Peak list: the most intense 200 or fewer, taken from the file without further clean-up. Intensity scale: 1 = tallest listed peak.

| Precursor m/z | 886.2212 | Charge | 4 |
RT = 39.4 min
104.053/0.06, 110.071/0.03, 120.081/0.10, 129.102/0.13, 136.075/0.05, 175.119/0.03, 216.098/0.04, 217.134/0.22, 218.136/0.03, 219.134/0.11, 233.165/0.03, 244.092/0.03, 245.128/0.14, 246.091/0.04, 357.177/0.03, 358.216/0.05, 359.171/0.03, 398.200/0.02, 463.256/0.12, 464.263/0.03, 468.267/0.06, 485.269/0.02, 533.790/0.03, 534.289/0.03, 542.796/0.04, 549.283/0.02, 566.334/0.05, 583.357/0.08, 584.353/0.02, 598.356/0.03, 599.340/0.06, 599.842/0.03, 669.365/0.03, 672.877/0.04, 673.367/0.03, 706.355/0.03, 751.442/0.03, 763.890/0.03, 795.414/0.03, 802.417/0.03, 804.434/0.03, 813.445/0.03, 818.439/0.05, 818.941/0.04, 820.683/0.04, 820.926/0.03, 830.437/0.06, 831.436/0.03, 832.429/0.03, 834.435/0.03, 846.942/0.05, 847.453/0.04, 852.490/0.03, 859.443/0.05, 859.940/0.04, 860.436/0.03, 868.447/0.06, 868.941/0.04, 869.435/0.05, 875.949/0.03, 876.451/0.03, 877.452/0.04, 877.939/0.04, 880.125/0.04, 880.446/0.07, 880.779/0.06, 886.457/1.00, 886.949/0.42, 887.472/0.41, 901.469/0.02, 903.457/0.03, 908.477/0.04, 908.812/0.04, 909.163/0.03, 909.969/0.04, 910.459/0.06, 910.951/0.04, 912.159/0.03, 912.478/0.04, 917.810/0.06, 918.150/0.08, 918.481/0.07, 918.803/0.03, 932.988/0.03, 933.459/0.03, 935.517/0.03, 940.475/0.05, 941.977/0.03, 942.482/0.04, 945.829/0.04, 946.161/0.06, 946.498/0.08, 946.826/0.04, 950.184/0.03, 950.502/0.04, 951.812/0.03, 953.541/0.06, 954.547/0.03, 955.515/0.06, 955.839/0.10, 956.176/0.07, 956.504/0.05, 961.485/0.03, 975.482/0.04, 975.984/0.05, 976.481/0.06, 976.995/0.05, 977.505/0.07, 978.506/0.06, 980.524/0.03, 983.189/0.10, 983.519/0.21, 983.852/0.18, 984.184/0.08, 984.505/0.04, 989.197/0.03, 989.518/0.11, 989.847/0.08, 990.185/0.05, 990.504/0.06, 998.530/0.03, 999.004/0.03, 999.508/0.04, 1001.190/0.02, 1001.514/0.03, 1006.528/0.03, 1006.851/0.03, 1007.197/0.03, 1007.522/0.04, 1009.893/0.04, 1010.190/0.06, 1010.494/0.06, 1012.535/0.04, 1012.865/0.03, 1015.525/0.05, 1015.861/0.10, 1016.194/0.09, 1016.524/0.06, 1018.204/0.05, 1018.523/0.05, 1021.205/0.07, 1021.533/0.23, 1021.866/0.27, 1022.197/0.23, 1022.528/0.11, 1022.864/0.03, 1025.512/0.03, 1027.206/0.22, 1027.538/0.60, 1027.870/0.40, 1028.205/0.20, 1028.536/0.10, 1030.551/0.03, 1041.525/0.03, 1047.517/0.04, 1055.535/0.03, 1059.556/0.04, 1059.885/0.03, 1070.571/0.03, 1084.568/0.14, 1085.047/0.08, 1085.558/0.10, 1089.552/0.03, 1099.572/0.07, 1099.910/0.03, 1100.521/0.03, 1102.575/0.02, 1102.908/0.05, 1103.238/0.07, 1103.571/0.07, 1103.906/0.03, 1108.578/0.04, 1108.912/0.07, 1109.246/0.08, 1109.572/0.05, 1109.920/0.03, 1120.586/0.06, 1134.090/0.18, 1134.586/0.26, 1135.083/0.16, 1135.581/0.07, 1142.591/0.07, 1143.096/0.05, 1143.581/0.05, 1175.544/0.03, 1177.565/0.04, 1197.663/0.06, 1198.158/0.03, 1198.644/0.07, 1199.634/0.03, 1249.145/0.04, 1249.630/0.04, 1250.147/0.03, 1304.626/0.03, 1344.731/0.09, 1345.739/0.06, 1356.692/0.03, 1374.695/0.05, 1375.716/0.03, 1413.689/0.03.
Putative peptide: KVLNQPATTMIFPGHGPYTNVKNELLTNPFIS
Probability correct: 99%
Competing matches: none in contention
Monoisotopic mass: 3540.8439 Da
Share of listed intensity explained: 34%
Precursor neutral mass: 3540.856 Da
Order not shown by the fragments: K1-Q5, P6-A7, P13-H15, P17-Y18, N20-V21, K22-E24, I31-S32
Assignments: immonium M at 104.05, immonium H at 110.07, immonium F at 120.08, immonium Y at 136.08, internal TN at 216.10, internal FP-CO at 217.13, internal FP-CO isotope at 218.14, y2 at 219.13, internal NE at 244.09, internal FP at 245.13, internal NEL at 357.18, internal NPF at 359.17, internal QPAT at 398.20, y4 at 463.26, y4 isotope at 464.26, b9-H2O++ at 468.27, internal KNEL at 485.27, b10-H2O++ at 533.79, b10-NH3++ at 534.29, b10++ at 542.80, b5-NH3 at 566.33, b5 at 583.36, b11++ at 599.34, b11++ isotope at 599.84, b12++ at 672.88, b7 at 751.44, b15++ at 818.44, b15++ isotope at 818.94, b16++ at 846.94, b8 at 852.49, y15-NH3++ at 868.45, y15-NH3++ isotope at 868.94, y15-NH3++ 2nd isotope at 869.44, b24+++ at 880.13, b25+++ at 917.81, b25+++ isotope at 918.15, b25+++ 2nd isotope at 918.48, b9-H2O at 935.52, b9 at 953.54, b9 isotope at 954.55, b26+++ at 955.52, b18++ at 977.00, b18++ isotope at 977.51, b27+++ at 989.20, b19-H2O++ at 1018.52, b28+++ at 1027.21, b19++ at 1027.54, b29+++ at 1059.56, b29+++ isotope at 1059.89, b10 at 1084.57, y20++ at 1099.57, b30+++ at 1108.58, b30+++ isotope at 1108.91, b30+++ 2nd isotope at 1109.25, b30+++ 3rd isotope at 1109.57, b21++ at 1134.09, b21++ isotope at 1134.59, b21++ 2nd isotope at 1135.08, b21++ 3rd isotope at 1135.58, b11 at 1197.66, b12 at 1344.73, b12 isotope at 1345.74

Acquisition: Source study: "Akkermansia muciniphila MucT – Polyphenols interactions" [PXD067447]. Species of origin: Akkermansia muciniphila ATCC BAA-835. Sample conditions: strain: MucT (ATCC BAA-835); material: cells; medium: basal medium; treatment: vehicle control; time: 21 h. The peptides result from digestion with trypsin. Mass spectrometer Orbitrap Exploris 480, fragmentation HCD.